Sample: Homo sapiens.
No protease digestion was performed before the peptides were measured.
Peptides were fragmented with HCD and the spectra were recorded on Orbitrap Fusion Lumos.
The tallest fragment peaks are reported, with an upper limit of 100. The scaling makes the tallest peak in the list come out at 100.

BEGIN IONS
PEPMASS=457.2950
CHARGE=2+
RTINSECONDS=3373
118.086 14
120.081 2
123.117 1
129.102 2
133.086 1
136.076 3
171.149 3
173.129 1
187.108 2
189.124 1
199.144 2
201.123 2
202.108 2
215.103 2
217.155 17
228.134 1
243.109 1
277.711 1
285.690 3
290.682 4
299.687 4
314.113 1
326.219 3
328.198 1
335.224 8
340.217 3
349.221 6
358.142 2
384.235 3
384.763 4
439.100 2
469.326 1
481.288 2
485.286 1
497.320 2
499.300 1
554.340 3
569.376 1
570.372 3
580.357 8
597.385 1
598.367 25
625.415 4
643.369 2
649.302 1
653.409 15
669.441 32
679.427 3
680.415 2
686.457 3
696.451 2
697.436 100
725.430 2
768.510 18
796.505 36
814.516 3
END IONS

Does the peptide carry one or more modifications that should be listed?
Nope.

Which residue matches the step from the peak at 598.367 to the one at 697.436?
The difference is 99.069, which corresponds to valine (V), residue mass 99.068.

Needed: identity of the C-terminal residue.
It is valine (V).

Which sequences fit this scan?
* VQRLTVVV: 0.99

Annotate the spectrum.
697.436 b6 | 796.505 b7 | 669.441 a6 | 598.367 b5 | 768.510 a7 | 217.155 y2 | 118.086 y1 | 580.357 b5-H2O | 349.221 b6²⁺ | 290.682 b5-H2O²⁺ | 299.687 b5²⁺ | 686.457 y6 | 679.427 b6-H2O | 340.217 b6-H2O²⁺ | 384.235 b3 | 814.516 y7 | 570.372 a5 | 199.144 y2-H2O | 201.123 internal TV | 497.320 b4 | 680.415 b6-NH3 | 228.134 b2 | 173.129 internal TV-CO | 469.326 a4 | 499.300 internal QRLT

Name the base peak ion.
The ion at m/z 697.436 is b6, corresponding to the first 6 residues (VQRLTV), charge 1+.